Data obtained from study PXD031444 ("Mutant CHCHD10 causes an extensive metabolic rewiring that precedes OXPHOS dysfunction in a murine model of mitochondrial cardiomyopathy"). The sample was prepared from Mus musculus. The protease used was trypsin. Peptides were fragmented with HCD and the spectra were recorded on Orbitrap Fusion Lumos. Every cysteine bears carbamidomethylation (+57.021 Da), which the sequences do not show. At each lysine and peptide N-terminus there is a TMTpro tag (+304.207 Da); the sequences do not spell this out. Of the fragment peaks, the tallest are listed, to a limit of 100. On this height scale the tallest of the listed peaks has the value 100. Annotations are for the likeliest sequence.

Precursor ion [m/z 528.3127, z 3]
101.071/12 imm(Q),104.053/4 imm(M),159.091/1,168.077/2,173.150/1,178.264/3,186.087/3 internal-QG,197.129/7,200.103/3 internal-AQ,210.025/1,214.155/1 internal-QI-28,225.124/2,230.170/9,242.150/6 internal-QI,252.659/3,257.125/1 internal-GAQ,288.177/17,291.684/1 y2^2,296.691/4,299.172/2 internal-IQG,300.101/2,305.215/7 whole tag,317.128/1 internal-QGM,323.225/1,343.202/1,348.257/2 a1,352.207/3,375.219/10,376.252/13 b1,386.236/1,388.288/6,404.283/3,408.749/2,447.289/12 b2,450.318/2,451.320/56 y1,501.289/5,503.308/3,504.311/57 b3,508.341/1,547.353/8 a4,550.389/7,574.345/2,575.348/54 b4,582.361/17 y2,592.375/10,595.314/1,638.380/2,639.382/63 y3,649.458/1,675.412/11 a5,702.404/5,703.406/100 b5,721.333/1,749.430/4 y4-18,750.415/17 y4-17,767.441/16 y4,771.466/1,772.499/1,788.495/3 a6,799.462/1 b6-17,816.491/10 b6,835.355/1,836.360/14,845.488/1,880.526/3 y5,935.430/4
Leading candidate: AAGAQIQGMK
Certainty: 99%
Also possible: -
Monoisotopic mass: 1581.9158 Da; Bond coverage: 9 of 9; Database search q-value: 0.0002